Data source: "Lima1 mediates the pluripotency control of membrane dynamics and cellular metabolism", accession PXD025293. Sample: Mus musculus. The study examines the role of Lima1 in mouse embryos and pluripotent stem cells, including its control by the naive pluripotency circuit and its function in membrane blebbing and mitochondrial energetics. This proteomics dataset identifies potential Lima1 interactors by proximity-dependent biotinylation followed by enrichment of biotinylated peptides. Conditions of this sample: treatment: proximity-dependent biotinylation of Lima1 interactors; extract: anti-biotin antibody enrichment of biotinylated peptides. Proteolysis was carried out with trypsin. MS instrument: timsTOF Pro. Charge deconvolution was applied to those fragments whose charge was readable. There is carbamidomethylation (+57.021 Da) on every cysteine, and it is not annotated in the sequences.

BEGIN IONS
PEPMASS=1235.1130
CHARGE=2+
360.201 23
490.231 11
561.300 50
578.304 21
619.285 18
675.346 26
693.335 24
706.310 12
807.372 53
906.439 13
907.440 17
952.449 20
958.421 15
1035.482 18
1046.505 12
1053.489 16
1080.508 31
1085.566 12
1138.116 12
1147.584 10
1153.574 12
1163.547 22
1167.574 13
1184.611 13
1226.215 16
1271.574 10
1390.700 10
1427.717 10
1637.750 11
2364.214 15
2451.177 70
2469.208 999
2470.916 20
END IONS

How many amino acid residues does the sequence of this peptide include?
It has 21 residues.

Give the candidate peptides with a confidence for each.
FSQQQSFVQLLQEVNDFAGQR
Confidence: high, 99%
Other possibilities: none

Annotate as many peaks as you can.
360.201 (y(3)+), 578.304 (y(5)+), 619.285 (b(5)+), 693.335 (y(6)+), 706.310 (b(6)+), 807.372 (y(7)+), 906.439 (y(8)+), 952.449 (b(8)+), 1035.482 (y(9)+), 1080.508 (b(9)+), 1163.547 (y(10)+), 2469.208 (precursor+)

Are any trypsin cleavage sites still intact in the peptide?
It has none.

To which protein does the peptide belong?
Cdc42-interacting protein 4 (Trip10, Q8CJ53), residues 67 to 87.

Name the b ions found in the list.
b5, b6, b8 and b9.

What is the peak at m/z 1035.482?
The peak at m/z 1035.482 is the ion y(9)+, which here means the last 9 residues (EVNDFAGQR), charge 1+.